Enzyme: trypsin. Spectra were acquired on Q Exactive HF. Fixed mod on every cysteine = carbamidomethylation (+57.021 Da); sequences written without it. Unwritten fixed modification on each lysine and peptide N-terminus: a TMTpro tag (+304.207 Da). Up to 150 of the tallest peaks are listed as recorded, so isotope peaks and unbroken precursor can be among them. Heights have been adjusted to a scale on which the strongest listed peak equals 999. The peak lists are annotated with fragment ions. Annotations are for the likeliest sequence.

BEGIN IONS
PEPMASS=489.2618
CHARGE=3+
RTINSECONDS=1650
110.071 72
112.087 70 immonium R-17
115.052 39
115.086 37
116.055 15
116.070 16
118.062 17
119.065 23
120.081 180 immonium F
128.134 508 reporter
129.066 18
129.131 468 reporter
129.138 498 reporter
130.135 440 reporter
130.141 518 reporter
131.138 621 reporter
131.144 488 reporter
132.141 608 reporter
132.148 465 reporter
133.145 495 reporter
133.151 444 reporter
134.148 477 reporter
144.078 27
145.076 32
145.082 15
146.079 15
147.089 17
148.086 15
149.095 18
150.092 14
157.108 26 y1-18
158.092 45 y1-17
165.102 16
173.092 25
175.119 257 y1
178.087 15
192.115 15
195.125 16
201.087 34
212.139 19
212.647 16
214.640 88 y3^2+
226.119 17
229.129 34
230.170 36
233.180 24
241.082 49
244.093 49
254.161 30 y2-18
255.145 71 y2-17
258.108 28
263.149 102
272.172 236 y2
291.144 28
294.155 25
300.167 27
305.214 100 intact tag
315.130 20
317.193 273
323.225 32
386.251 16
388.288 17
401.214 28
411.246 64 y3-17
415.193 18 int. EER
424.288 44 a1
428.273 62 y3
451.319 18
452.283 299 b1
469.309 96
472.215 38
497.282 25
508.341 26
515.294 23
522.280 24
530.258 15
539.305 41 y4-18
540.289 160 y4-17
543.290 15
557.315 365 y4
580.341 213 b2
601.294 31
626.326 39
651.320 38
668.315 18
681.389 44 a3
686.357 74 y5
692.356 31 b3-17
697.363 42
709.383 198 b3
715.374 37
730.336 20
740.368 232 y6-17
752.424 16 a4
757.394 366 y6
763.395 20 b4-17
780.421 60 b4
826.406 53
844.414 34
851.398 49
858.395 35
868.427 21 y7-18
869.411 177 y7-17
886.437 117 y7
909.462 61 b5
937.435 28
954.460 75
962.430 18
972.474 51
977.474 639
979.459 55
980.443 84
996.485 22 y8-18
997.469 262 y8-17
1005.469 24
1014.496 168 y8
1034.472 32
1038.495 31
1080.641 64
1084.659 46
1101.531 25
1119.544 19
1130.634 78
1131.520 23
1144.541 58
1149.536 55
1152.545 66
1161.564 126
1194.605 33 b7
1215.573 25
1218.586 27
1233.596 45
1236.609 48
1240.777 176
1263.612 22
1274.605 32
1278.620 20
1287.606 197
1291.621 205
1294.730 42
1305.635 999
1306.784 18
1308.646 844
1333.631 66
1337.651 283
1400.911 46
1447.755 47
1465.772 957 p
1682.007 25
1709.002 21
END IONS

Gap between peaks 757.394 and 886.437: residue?
Observed 129.043, residue mass 129.043, matched to glutamate (E).

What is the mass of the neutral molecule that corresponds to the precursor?
1464.764 Da, calculated as (m/z − 1.00728) × 3.

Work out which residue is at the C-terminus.
Arginine, written R.

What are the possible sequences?
#1 FQEAEERPR (confidence 0.99)